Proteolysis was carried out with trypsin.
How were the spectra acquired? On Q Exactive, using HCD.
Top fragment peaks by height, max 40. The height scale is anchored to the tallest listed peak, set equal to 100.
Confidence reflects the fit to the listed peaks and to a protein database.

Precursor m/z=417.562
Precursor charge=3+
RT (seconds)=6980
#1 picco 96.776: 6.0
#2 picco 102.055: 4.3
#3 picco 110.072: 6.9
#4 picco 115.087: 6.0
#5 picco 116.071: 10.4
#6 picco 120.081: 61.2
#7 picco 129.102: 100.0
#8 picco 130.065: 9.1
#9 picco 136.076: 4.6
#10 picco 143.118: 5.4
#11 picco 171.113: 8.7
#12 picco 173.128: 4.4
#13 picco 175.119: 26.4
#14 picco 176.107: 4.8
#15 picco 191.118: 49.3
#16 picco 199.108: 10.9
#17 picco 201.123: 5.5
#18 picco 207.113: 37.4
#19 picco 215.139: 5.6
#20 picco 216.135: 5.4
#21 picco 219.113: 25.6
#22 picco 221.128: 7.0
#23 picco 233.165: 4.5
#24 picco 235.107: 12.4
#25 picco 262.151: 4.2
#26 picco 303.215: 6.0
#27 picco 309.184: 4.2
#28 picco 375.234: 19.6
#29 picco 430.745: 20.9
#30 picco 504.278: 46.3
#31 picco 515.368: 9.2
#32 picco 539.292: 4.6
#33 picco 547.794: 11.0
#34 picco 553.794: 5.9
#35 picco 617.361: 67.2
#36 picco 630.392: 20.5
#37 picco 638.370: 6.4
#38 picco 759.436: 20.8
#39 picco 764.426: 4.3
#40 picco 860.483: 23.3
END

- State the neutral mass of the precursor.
  1249.664 Da, calculated as (m/z − 1.00728) × 3.

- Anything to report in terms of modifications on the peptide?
  None to report.

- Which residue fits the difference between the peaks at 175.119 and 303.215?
  Spacing 128.096 -> lysine (K), residue mass 128.095.

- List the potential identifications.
  GVSFTEDVLKR 0.99

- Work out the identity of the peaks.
  175.119 [y1], 303.215 [y2], 515.368 [y4], 630.392 [y5], 759.436 [y6], 860.483 [y7], 430.745 [y7++], 504.278 [y8++], 547.794 [y9++], 129.102 [a2], 216.135 [a3], 207.113 [int(SF-CO)], 235.107 [int(SF)], 102.055 [E immonium], 120.081 [F immonium]